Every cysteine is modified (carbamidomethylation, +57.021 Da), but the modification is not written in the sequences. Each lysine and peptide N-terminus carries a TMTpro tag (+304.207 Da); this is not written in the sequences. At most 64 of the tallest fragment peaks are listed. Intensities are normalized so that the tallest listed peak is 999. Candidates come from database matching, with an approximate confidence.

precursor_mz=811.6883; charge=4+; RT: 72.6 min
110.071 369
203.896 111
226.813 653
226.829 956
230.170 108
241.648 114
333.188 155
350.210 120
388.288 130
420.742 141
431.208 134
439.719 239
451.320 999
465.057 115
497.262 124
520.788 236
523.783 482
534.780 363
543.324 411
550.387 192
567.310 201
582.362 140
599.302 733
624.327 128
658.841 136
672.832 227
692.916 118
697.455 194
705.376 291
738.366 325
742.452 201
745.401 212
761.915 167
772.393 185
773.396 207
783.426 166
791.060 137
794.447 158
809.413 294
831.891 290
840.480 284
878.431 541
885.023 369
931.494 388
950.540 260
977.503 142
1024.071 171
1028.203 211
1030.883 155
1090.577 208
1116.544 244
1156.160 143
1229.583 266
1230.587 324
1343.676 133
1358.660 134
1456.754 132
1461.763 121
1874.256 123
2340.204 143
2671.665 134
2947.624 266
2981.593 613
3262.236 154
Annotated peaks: 451.32 is y1; 550.39 is y2; 692.92 is y7^2; 742.45 is y8^2; 885.02 is y11^2; 950.54 is y12^2; 1024.07 is y13^2; 931.49 is b6; 534.78 is b7^2; 599.30 is b8^2; 672.83 is b9^2; 110.07 is imm. H
ID: HGDIFGHEFMGEVVETGKDVK
Estimated confidence: probable
Close rivals: nothing close
Modified residues: only the fixed ones | Molecular formula: C127[13C]21H230N30[15N]6O42S | Precursor error: +0.8 ppm | Bonds covered: 9 of 20 | Order taken from the database: H1-G6, G11-V13, E15-D19

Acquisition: The protease used was trypsin. Source instrument: Orbitrap Fusion Lumos.